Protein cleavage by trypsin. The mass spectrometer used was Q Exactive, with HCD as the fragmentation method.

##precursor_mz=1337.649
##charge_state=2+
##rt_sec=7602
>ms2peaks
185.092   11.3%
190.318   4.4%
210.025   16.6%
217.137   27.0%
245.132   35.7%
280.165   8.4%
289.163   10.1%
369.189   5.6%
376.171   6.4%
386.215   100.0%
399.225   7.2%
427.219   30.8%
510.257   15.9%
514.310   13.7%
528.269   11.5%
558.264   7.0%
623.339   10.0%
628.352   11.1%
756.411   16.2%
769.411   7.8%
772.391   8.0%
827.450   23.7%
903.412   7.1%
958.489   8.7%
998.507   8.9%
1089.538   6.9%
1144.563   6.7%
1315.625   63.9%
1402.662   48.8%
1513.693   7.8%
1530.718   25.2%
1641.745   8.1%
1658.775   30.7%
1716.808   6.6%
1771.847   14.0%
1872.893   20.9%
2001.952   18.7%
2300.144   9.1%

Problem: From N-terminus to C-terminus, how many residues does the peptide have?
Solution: A total of 24 residues.

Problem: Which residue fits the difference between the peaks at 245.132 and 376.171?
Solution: Subtraction gives 131.039, which matches the residue mass of methionine (M) (131.040).

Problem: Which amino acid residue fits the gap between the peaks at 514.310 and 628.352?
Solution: They sit 114.042 apart, and that matches asparagine (N) (residue mass 114.043).

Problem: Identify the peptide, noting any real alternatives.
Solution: MIMPSLETLQQSPEMMAQNKPGGR, probability 99%

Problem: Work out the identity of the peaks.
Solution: 289.163: y3 | 386.215: y4 | 514.310: y5 | 628.352: y6 | 756.411: y7 | 827.450: y8 | 958.489: y9 | 1089.538: y10 | 1315.625: y12 | 1402.662: y13 | 1530.718: y14 | 1658.775: y15 | 1771.847: y16 | 1872.893: y17 | 2001.952: y18 | 245.132: b2 | 376.171: b3 | 1144.563: b10 | 1716.808: b15 | 369.189: y4-NH3 | 1513.693: y14-NH3 | 1641.745: y15-NH3 | 998.507: b9-H2O | 217.137: a2 | 185.092: internal-PS | 427.219: internal-PSLE | 528.269: internal-PSLET

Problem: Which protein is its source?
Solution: Uncharacterized protein (LtaPh_3535400, A0A640KU25, Leishmania tarentolae), residues 377 to 400.

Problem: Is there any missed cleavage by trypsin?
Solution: There are none.

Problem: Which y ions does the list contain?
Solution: y3, y4, y5, y6, y7, y8, y9, y10, y12, y13, y14, y15, y16, y17 and y18.

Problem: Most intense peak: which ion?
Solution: The peak at m/z 386.215 is assigned to y4, which represents the last 4 residues (PGGR), charge 1+.